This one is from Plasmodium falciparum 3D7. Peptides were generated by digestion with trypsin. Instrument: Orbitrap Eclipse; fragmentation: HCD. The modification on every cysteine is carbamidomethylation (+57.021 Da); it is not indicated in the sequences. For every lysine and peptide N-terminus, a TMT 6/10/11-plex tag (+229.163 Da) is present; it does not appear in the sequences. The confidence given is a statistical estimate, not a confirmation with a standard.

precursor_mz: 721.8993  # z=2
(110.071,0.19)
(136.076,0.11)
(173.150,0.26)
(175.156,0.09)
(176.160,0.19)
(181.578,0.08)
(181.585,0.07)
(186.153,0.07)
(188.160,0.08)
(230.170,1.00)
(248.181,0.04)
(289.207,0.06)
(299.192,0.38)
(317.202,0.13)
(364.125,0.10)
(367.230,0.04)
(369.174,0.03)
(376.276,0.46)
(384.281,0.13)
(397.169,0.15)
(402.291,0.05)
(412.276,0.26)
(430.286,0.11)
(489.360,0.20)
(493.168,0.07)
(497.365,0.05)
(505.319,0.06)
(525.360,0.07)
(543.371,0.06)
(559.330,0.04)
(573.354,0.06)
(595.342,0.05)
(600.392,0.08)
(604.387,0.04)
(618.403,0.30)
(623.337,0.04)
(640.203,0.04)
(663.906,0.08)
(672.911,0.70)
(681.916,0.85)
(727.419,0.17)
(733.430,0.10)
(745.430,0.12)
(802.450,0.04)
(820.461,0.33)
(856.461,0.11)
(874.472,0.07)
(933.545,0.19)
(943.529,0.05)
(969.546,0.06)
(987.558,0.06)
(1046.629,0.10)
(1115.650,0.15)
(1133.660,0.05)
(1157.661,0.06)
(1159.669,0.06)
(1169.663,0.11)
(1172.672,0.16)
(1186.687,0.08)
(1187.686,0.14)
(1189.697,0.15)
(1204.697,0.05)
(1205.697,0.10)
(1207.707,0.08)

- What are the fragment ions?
  376.276,y1 +K
489.360,y2 +L
618.403,y3 +E
733.430,y4 +D
820.461,y5 +S
933.545,y6 +I
1046.629,y7 +I
397.169,b1 +S(ph)
623.337,b3 +II
600.392,y3-H2O
802.450,y5-H2O
412.276,b2-H3PO4
525.360,b3-H3PO4
727.419,b5-H3PO4
856.461,b6-H3PO4
969.546,b7-H3PO4
369.174,a1
595.342,a3
672.911,prec-H3PO4²⁺
230.170,whole tag

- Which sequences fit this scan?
  S(ph)IISDELK
Assignment confidence: 0.99

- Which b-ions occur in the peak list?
  b1 and b3.

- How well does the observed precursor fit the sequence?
  The deviation from the calculated m/z of 721.8990 is +0.4 ppm.

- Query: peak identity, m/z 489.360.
  Assignment for m/z 489.360: y2, i.e. the last 2 residues (LK), charge 1+.

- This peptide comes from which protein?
  Basal complex transmembrane protein 1 (PF3D7_0611600, C6KSW1), residues 362 to 369.